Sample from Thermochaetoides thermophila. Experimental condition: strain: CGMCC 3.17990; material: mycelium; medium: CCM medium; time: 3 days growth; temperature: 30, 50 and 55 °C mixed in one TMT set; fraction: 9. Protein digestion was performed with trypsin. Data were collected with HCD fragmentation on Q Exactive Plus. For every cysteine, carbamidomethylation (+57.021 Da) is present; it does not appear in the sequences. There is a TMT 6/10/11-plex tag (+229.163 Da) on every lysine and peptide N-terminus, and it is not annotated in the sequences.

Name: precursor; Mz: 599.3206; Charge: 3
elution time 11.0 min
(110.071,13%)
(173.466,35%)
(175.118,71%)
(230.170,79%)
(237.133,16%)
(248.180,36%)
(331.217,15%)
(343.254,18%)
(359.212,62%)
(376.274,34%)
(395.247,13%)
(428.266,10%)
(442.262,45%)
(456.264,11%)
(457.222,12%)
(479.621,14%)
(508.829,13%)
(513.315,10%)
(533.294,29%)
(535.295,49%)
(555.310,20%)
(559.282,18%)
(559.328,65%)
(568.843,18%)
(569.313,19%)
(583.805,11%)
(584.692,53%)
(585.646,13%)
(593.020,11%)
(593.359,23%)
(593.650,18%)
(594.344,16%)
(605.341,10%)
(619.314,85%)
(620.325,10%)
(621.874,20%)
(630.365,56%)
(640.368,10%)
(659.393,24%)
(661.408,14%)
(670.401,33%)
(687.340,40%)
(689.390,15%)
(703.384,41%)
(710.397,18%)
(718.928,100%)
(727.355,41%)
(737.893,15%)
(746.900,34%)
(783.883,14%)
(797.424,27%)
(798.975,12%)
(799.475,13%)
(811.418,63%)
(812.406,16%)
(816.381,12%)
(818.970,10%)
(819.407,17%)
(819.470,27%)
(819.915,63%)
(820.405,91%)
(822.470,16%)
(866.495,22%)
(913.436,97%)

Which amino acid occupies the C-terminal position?
R (arginine).

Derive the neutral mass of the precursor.
(m/z − 1.00728) × 3 = 1794.940 Da.

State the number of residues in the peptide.
The peptide is 15 residues long.

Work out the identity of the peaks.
[(175.118, "y1 +R"), (559.282, "y5"), (687.340, "y7 +GA"), (816.381, "y8 +E"), (913.436, "y9 +P"), (457.222, "y9++"), (619.314, "y12++ +APR"), (727.355, "y14++ +SE"), (343.254, "b1 +L"), (559.328, "b3 +SE"), (630.365, "b4 +A"), (442.262, "b6++ +PR"), (555.310, "b8++ +PE"), (703.384, "b12++"), (746.900, "b13++ +S"), (811.418, "b14++ +E"), (866.495, "b6-NH3"), (737.893, "b13-H2O++"), (593.650, "precursor-NH3+++"), (230.170, "tag ion")]

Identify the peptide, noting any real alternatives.
LSEAPRPEGAPASER
Probability correct: 0.99

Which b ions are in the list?
b1, b3, b4, b6, b8, b12, b13 and b14.

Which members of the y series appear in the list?
y1, y5, y7, y8, y9, y12 and y14.